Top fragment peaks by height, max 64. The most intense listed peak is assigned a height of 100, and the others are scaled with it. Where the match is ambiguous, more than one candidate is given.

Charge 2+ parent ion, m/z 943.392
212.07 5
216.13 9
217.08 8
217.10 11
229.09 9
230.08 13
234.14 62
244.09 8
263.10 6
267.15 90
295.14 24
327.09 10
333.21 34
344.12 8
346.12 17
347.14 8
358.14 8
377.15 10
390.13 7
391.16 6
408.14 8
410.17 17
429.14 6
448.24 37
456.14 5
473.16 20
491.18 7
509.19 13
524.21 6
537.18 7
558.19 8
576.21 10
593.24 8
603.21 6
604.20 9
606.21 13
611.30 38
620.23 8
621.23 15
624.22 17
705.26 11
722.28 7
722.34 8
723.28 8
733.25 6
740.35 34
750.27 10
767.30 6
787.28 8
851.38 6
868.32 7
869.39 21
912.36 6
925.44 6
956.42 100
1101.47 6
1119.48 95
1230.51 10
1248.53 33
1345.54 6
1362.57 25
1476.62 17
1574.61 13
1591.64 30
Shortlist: {"FFDNNEYSEEYDVSK": "secure"}
PTMs: none
Chemical formula: C84H112N18O32
Bonds covered: 12 of 14
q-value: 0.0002
From protein: DNA-directed RNA polymerase I subunit RPA190 (RPA190, P10964)
Species: Saccharomyces cerevisiae
Order not shown by the fragments: S14-K15
Interpreted peaks: 216.13 = y2-H2O; 217.08 = int(SE); 229.09 = int(NN); 230.08 = int(DN); 234.14 = y2; 244.09 = int(NE); 263.10 = int(FD); 267.15 = a2; 295.14 = b2; 333.21 = y3; 344.12 = int(DNN); 346.12 = int(SEE); 358.14 = int(NNE); 377.15 = int(FDN); 390.13 = int(EYD-H2O); 408.14 = int(EYD); 410.17 = b3; 448.24 = y4; 473.16 = int(DNNE); 509.19 = int(EYSE); 524.21 = b4; 537.18 = int(EEYD); 611.30 = y5; 621.23 = b5-NH3; 722.34 = y6-H2O; 740.35 = y6; 750.27 = b6-NH3; 767.30 = b6; 851.38 = y7-H2O; 869.39 = y7; 912.36 = b7-H2O; 956.42 = y8; 1101.47 = y9-H2O; 1119.48 = y9; 1230.51 = y10-H2O; 1248.53 = y10; 1345.54 = y11-NH3; 1362.57 = y11; 1476.62 = y12; 1574.61 = y13-NH3; 1591.64 = y13

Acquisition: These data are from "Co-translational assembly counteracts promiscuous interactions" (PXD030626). Species sampled: Saccharomyces cerevisiae. Sample conditions: material: affinity pull-down eluate. Digestion of the proteins employed trypsin. Acquired on Orbitrap Fusion Lumos. Peaks come from MaxQuant's processed lists, in which most multiply charged fragments are given as 1+.